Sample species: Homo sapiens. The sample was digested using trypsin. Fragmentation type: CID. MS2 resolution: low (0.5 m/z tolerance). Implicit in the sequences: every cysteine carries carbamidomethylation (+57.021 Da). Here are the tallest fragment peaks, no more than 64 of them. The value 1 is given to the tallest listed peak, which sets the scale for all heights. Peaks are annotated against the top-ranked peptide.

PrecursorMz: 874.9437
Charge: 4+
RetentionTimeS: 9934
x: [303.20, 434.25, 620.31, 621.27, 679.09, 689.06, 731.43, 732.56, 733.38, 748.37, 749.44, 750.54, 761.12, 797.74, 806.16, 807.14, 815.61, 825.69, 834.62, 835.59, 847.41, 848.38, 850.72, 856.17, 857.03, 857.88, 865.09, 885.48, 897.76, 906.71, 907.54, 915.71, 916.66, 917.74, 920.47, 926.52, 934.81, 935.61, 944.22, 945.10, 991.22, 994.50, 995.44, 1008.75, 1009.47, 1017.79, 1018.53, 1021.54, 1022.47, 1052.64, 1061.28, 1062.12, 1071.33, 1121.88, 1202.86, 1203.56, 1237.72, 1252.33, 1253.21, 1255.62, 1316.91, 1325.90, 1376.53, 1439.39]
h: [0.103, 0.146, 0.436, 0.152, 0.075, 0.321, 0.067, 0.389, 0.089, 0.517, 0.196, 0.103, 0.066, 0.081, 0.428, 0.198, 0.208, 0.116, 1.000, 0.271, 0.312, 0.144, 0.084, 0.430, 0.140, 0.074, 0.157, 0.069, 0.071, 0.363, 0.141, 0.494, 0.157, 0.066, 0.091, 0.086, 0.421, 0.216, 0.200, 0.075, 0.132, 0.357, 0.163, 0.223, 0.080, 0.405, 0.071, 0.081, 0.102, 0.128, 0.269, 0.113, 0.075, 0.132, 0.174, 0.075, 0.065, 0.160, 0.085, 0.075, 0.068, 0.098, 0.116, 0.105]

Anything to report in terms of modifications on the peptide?
No, none.

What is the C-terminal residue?
Arginine, written R.

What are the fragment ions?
{"303.20": "y2", "434.25": "y3", "620.31": "y4", "621.27": "y4 isotope", "679.09": "b12++", "689.06": "y11++", "731.43": "y5-NH3", "732.56": "y12++", "748.37": "y5", "749.44": "y5 isotope", "806.16": "y13++", "815.61": "b14++", "834.62": "y14++", "847.41": "y6", "848.38": "y6 isotope", "856.17": "b15-H2O++", "865.09": "b15++", "906.71": "b16-H2O++", "915.71": "b16++", "934.81": "y16++", "944.22": "b17++", "991.22": "y17++", "994.50": "y7", "995.44": "y7 isotope", "1008.75": "b18-H2O++", "1017.79": "b18++", "1061.28": "b19++", "1071.33": "y18++", "1121.88": "y19++", "1202.86": "b22++", "1237.72": "b11-H2O", "1252.33": "b23++", "1255.62": "b11", "1316.91": "b24-H2O++", "1325.90": "b24++", "1376.53": "y11", "1439.39": "b26++"}

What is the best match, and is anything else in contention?
EQLNLRESATITCLVTGFSPADVFVQWMQR
Probability correct: 99%

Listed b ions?
b11, b12, b14, b15, b16, b17, b18, b19, b22, b23, b24 and b26.

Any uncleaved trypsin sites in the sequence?
Missed cleavages: 1; C-terminal to R6.

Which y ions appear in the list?
y2, y3, y4, y5, y6, y7, y11, y12, y13, y14, y16, y17, y18 and y19.

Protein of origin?
Immunoglobulin heavy constant mu (IGHM, P01871), residues 339 to 368; number of other genes with the same peptide: 1.